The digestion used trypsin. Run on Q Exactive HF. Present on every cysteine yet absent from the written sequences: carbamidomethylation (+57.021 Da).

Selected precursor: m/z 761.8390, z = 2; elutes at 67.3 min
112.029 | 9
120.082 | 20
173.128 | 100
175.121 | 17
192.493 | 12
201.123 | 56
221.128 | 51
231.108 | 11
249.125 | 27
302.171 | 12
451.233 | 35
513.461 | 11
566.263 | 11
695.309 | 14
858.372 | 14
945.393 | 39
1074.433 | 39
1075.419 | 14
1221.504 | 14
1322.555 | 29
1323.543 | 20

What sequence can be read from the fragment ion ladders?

Charge 2+ and m/z 761.8390 put the neutral mass of the precursor at 1521.663 Da.

y series | from C-terminus | start H2O + H+ (19.018):
y1 175.121: +156.103 = R
y3 451.233: +276.112 = possibly E + F
y4 566.263: +115.030 = D
y5 695.309: +129.046 = E
y6 858.372: +163.063 = Y
y7 945.393: +87.021 = S
y8 1074.433: +129.040 = E
y9 1221.504: +147.071 = F
y10 1322.555: +101.051 = T
From the end of the y ladder to the whole peptide (MH+): 200.12 = possibly L/I + S, or T + V

The b ladder begins at 1.007 (a proton) and is read from the N-terminus:
b2 201.123: +200.116 = possibly L/I + S, or T + V
b3 302.171: +101.048 = T

Partial sequence: [200.116]TFESYED[276.112]R.

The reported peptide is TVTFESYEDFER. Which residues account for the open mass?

TV accounts for the 200.116 gap (calc. 200.116).
FE accounts for the 276.112 gap (calc. 276.111).
Its calculated mass is 1521.662 Da, and the precursor gives 1521.663.

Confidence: near certain
Ion assignments:
120.082	immonium F
173.128	a2+
175.121	y1+
201.123	b2+
221.128	internal-TF-CO
249.125	internal-TF
302.171	b3+
451.233	y3+
566.263	y4+
695.309	y5+
858.372	y6+
945.393	y7+
1074.433	y8+
1221.504	y9+
1322.555	y10+